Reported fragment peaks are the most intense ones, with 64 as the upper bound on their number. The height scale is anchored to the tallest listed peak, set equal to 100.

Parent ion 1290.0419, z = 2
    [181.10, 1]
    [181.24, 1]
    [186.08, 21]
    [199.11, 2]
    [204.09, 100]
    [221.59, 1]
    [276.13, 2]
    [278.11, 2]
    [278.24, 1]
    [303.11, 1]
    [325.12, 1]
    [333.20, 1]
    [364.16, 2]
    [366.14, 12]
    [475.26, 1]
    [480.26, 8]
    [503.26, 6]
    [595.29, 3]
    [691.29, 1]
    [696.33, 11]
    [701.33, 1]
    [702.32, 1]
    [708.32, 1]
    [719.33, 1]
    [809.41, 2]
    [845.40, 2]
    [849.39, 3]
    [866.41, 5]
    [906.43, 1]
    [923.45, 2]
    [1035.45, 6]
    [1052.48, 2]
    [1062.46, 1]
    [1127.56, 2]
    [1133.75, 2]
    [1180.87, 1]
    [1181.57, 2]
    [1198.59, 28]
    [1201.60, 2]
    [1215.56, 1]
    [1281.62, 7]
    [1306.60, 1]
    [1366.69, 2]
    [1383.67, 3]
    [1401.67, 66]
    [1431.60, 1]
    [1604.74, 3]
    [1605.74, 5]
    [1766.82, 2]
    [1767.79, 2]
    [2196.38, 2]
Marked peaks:
m/z 333.20: y2 +WK
m/z 480.26: y3 +F
m/z 595.29: y4 +D
m/z 696.33: y5 +T
m/z 809.41: y6 +I
m/z 923.45: y7 +N
m/z 276.13: b2 +FQ
m/z 503.26: b4 +NI
m/z 719.33: b6 +TD
m/z 866.41: b7 +F
m/z 1052.48: b8 +W
m/z 906.43: y7-NH3
m/z 701.33: b6-H2O
m/z 702.32: b6-NH3
m/z 849.39: b7-NH3
m/z 1035.45: b8-NH3
m/z 475.26: a4
m/z 186.08: HexNAc-H2O oxonium
m/z 204.09: HexNAc oxonium
m/z 366.14: HexHexNAc oxonium
m/z 1198.59: Y0
m/z 1401.67: Y1
m/z 1604.74: Y2
m/z 1766.82: Y3
m/z 1605.74: Y2 isotope
Leading candidate: FQN(HexNAc2Hex6)ITDFWK isolated at M+2 - 0.90
Mods: an N-glycan of composition HexNAc2Hex6 on N3 | Elemental formula: C110H165N15O55 | Theoretical neutral mass: 2576.0575 Da | Explained intensity: 86% | From protein: Isoform 4 of Inhibitor of nuclear factor kappa-B kinase-interacting protein (IKBIP, Q70UQ0-4) | Location: 152-160 | Species: Homo sapiens | Precursor neutral mass: 2578.069 Da (M+2 peak)

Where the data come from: Taxonomy: Homo sapiens. The study examines how stable lentiviral overexpression of HDAC5 changes the proteome of four urothelial carcinoma cell lines (RT112, VM-Cub-1, SW1710, UM-UC-3), each compared with its vector-only control. A benign immortalized urothelial cell line (HBLAK) with vector only was included as a non-cancerous reference. The digesting enzyme was trypsin. The spectra come from Q Exactive, and fragmentation was by HCD.